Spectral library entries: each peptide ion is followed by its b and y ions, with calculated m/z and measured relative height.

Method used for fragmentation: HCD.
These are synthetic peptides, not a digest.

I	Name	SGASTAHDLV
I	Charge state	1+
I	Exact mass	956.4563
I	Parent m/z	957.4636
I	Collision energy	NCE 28
216.0979 | 1 = b3+; 303.1299 | 1 = b4+; 404.1776 | 1 = b5+; 475.2147 | 6 = b6+; 483.2562 | 67 = y4+;
554.2933 | 17 = y5+; 612.2736 | 47 = b7+; 655.3409 | 13 = y6+; 727.3005 | 100 = b8+; 742.3730 | 9 = y7+;
813.4101 | 4 = y8+; 840.3846 | 77 = b9+; 870.4316 | 2 = y9+

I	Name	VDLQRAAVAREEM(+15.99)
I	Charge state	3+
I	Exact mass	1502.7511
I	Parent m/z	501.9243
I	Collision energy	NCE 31
166.0532 | 3 = y1+; 215.1026 | 15 = b2+; 306.6768 | 2 = b5++; 342.1954 | 2 = b6++; 375.6762 | 1 = y6++;
377.7140 | 1 = b7++; 524.7639 | 5 = y9++; 588.7932 | 17 = y10++; 612.3464 | 1 = b5+; 645.3351 | 71 = y11++;
651.2767 | 13 = y5+; 669.8599 | 4 = b12++; 683.3835 | 2 = b6+; 702.8486 | 100 = y12++; 750.3451 | 7 = y6+;
754.4206 | 6 = b7+; 821.3822 | 2 = y7+; 892.4193 | 1 = y8+

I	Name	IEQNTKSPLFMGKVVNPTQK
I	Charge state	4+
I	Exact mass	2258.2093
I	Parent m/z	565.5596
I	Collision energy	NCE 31
147.1128 | 36 = y1+; 237.1396 | 5 = y4++; 243.1339 | 64 = b2+; 275.1714 | 16 = y2+; 371.1925 | 8 = b3+;
376.2191 | 5 = y3+; 401.2087 | 6 = b7++; 416.8972 | 5 = y11+++; 449.7351 | 14 = b8++; 457.2769 | 11 = y8++;
473.2718 | 48 = y4+; 485.2354 | 3 = b4+; 485.7876 | 34 = y9++; 486.9427 | 19 = y13+++; 506.2771 | 2 = b9++;
515.9534 | 3 = y14+++; 551.3079 | 57 = y10++; 586.2831 | 6 = b5+; 587.3148 | 40 = y5+; 592.3343 | 6 = y16+++;
624.8421 | 73 = y11++; 630.3486 | 27 = y17+++; 662.3557 | 14 = b18+++; 673.0348 | 42 = y18+++; 681.3841 | 20 = y12++;
686.3832 | 51 = y6+; 705.0419 | 12 = b19+++; 714.3781 | 5 = b6+; 716.0490 | 100 = y19+++; 729.9105 | 29 = y13++;
773.4265 | 38 = y14++; 785.4516 | 48 = y7+; 801.4101 | 20 = b7+; 837.4740 | 9 = y15++; 887.9979 | 11 = y16++;
898.4629 | 8 = b8+; 913.5466 | 5 = y8+; 945.0193 | 8 = y17++; 970.5680 | 27 = y9+; 1011.5469 | 7 = b9+;
1101.6085 | 9 = y10+; 1248.6769 | 4 = y11+

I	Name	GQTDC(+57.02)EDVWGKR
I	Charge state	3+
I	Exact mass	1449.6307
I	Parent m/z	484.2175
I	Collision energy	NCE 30
175.1190 | 22 = y1+; 186.0873 | 48 = b2+; 273.6610 | 15 = y4++; 287.1350 | 5 = b3+; 303.2139 | 5 = y2+;
323.1952 | 16 = y5++; 360.2354 | 58 = y3+; 380.7086 | 8 = y6++; 445.2299 | 12 = y7++; 525.2453 | 70 = y8++;
546.3147 | 87 = y4+; 582.7587 | 57 = y9++; 633.2826 | 100 = y10++; 645.3831 | 28 = y5+; 760.4100 | 35 = y6+;
889.4526 | 27 = y7+; 1049.4833 | 17 = y8+; 1164.5103 | 3 = y9+

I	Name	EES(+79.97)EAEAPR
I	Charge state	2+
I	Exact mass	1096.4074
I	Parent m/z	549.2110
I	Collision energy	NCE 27
175.1190 | 7 = y1+; 259.0925 | 16 = b2+; 272.1717 | 73 = y2+; 343.2088 | 100 = y3+; 426.0908 | 2 = b3+;
472.2514 | 94 = y4+; 484.6897 | 2 = y8++; 543.2885 | 92 = y5+; 672.3311 | 15 = y6+; 755.2131 | 1 = b6+;
839.3295 | 25 = y7+

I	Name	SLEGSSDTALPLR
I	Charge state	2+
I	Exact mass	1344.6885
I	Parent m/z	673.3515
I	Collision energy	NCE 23
175.1190 | 4 = y1+; 201.1234 | 46 = b2+; 288.2030 | 2 = y2+; 330.1660 | 21 = b3+; 385.2558 | 100 = y3+;
387.1874 | 7 = b4+; 474.2195 | 7 = b5+; 498.3398 | 24 = y4+; 561.2515 | 2 = b6+; 569.3770 | 16 = y5+;
573.2935 | 38 = y11++; 629.8355 | 3 = y12++; 670.4246 | 17 = y6+; 676.2784 | 4 = b7+; 777.3261 | 4 = b8+;
785.4516 | 19 = y7+; 848.3632 | 7 = b9+; 872.4836 | 30 = y8+; 959.5156 | 16 = y9+; 961.4473 | 16 = b10+;
1016.5371 | 59 = y10+; 1145.5797 | 39 = y11+

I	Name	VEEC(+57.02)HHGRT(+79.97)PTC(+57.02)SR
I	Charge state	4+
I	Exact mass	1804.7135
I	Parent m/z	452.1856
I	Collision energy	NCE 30
175.1190 | 4 = y1+; 229.1183 | 17 = b2+; 310.6447 | 13 = y5++; 384.4974 | 3 = y9+++; 422.1816 | 18 = y3+;
430.1837 | 4 = y10+++; 479.2022 | 3 = y7++; 483.5272 | 10 = y11+++; 503.2196 | 4 = b8++; 507.7130 | 19 = y8++;
523.2293 | 9 = y4+; 526.5414 | 20 = y12+++; 569.5556 | 51 = y13+++; 576.2424 | 22 = y9++; 620.2820 | 100 = y5+;
644.7719 | 8 = y10++; 724.7872 | 5 = y11++

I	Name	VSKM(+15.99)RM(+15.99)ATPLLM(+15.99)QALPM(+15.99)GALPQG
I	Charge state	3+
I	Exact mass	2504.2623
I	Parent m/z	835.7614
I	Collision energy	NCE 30
204.0979 | 9 = y2+; 301.1506 | 100 = y3+; 414.2347 | 4 = y4+; 704.3615 | 1 = b12++; 768.3907 | 3 = b13++;
786.3815 | 3 = y8+; 803.9093 | 7 = b14++; 836.4117 | 6 = b7+; 860.4514 | 12 = b15++; 937.4594 | 3 = b8+;
1011.0062 | 2 = b18++; 1046.5248 | 6 = b19++; 1103.0668 | 8 = b20++; 1260.6803 | 1 = b11+; 1719.8954 | 3 = b15+